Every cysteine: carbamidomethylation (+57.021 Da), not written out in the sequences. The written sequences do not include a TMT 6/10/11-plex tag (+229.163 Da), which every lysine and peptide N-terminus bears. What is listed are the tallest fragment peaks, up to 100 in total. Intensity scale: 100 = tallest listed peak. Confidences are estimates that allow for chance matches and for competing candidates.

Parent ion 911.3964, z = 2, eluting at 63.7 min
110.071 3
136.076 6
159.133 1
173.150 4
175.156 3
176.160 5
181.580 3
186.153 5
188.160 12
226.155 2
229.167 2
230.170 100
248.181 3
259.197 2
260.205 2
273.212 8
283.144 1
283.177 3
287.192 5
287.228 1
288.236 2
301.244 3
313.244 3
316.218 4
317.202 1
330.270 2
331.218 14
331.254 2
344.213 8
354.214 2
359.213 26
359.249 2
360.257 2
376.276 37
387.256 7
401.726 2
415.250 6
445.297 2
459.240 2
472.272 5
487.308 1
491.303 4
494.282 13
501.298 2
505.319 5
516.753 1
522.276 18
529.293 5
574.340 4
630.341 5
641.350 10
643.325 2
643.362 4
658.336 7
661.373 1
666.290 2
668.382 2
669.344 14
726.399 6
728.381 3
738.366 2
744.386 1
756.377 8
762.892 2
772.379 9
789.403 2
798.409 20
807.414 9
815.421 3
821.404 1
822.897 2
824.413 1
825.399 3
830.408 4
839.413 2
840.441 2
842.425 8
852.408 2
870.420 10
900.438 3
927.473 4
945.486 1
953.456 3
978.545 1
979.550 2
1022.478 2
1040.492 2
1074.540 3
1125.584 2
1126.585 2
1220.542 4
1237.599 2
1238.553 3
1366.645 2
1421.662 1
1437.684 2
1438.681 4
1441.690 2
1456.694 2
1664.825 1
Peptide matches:
1. EYFSNM(ox)S(ph)M(ox)DK, 0.99
Modified residues: oxidation on M6, phosphorylation on S7 and oxidation on M8
Theoretical neutral mass: 1820.7768 Da
Explained intensity: 51%
Bonds covered: 7 of 9
Peak labels: 376.276 is y1 +K; 491.303 is y2 +D; 359.213 is b1 +E; 522.276 is b2 +Y; 669.344 is b3 +F; 756.377 is b4 +S; 870.420 is b5 +N; 359.249 is y1-17; 574.340 is y3-64; 738.366 is b4-18; 852.408 is b5-18; 953.456 is b6-64; 331.218 is a1; 494.282 is a2; 641.350 is a3; 728.381 is a4; 842.425 is a5; 136.076 is imm. Y; 230.170 is cleaved tag

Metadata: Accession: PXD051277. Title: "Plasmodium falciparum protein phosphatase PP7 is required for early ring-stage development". Species of origin: Plasmodium falciparum 3D7. Sample conditions: strain: 3D7 DiCre PP7-HA:loxP; material: schizonts (saponin-lysed parasite pellet); medium: RPMI 1640 with Albumax II in human erythrocytes; extract: SMOAC phosphopeptide enrichment, basic reversed-phase fractionation; tmt channels: vehicle (DMSO) vs rapamycin-induced PP7 disruption, 5 each; fraction: fraction 4. The protein sample was treated with trypsin for digestion. Spectra were recorded on Orbitrap Eclipse using HCD fragmentation.